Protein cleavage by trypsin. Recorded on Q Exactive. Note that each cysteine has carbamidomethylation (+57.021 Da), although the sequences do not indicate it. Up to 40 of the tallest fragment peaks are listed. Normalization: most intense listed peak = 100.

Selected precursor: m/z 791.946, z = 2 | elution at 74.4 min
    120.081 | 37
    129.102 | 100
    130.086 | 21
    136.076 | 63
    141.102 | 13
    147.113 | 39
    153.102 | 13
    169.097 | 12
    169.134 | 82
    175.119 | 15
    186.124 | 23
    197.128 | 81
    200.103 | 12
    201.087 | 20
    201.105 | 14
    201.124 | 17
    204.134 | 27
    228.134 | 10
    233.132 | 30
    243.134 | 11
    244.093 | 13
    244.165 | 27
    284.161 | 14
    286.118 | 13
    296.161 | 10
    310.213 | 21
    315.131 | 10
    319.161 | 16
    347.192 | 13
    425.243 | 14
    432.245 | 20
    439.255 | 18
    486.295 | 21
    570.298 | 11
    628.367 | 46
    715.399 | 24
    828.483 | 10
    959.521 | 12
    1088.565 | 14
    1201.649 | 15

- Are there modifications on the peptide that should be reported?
  Modifications to report: none.

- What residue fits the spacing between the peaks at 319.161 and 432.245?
  Taking the difference yields 113.084, in agreement with leucine or isoleucine (L/I), residue mass 113.084.

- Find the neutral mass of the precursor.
  1581.877 Da, i.e. (m/z − 1.00728) × 2.

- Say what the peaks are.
  147.113 is y1 +K, 204.134 is y2 +G, 319.161 is y3 +D, 432.245 is y4 +L, 628.367 is y6 +PV, 715.399 is y7 +S, 828.483 is y8 +L, 959.521 is y9 +M, 1088.565 is y10 +E, 1201.649 is y11 +I, 186.124 is b2 +GK, 129.102 is y1-H2O, 130.086 is y1-NH3, 169.097 is b2-NH3, 284.161 is int. SPV, 310.213 is int. PVI, 425.243 is int. PVLD, 439.255 is int. PVIE, 570.298 is int. PVIEM

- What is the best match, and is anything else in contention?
  GKPVIEMLSPVLDGK (confidence 0.99)

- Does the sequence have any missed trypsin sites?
  No.

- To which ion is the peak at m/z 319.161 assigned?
  For m/z 319.161, the assignment is y3: the last 3 residues (DGK), charge 1+.